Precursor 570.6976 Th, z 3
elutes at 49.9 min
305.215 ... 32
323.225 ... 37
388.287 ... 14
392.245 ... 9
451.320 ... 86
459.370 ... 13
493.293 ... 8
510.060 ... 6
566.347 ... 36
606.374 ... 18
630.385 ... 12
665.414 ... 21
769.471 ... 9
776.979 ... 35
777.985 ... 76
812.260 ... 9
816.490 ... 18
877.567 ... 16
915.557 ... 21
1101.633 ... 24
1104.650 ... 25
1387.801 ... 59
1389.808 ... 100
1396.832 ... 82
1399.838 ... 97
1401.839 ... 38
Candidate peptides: {"[TMTpro]-STLARVIVDK[TMTpro]": "secure, 99%"}
Protein's organism: Homo sapiens
Observed mass: 1709.071 Da
Peaks accounted for: 305.215 -> intact tag | 392.245 -> b1 | 451.320 -> y1 | 493.293 -> b2 | 566.347 -> y2 | 606.374 -> b3 | 630.385 -> b9 2+ | 665.414 -> y3 | 816.490 -> b5-NH3 | 877.567 -> y5 | 915.557 -> b6-NH3

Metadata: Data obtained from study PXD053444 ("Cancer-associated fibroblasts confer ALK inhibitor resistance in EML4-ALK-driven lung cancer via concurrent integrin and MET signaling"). organism=Homo sapiens. Sample conditions: run type: fraction series; extract: whole proteome (no phospho-enrichment); tmt channels: vehicle (DMSO) or ALK inhibitor (AL1), monoculture or coculture with fibroblasts, 4 replicates each; fraction: 22. The digestion used trypsin. The data come from Q Exactive.